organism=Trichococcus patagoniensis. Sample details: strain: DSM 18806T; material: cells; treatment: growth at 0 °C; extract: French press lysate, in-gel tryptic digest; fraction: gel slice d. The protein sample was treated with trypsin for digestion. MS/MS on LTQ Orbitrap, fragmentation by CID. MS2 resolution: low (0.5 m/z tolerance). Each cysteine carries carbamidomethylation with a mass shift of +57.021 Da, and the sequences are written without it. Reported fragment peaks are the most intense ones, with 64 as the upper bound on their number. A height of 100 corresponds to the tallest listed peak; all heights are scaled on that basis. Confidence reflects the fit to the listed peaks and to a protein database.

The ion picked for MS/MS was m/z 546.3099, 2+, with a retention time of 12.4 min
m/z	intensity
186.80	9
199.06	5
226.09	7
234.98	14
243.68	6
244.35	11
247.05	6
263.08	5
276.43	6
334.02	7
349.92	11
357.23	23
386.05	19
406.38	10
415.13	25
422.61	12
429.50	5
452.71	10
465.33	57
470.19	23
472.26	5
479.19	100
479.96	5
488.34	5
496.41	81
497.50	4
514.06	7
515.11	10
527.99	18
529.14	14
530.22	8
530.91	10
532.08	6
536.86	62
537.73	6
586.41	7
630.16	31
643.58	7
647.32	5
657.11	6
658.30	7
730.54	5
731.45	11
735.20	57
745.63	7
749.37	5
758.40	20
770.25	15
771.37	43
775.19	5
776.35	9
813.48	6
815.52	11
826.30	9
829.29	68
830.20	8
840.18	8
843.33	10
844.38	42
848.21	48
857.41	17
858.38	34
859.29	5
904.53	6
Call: VYAKTGDIPK
Est. probability: 99%
Next best: none close
PTMs: none; Elemental formula: C50H82N12O15; Explained intensity: 33%; Backbone bonds with an ion: 6 of 9; Protein: Small ribosomal subunit protein uS8 (rpsH, A0A2T5IPA9); Residues: 87-96; Neutral mass: 1090.605 Da
Annotated peaks:
m/z 829.29: y8
m/z 536.86: precursor-18^2+
m/z 735.20: b7
m/z 848.21: b8
m/z 630.16: y6
m/z 415.13: y8^2+
m/z 357.23: y3
m/z 758.40: y7
m/z 234.98: a2
m/z 226.09: y2-18
m/z 334.02: b3
m/z 263.08: b2
m/z 472.26: y4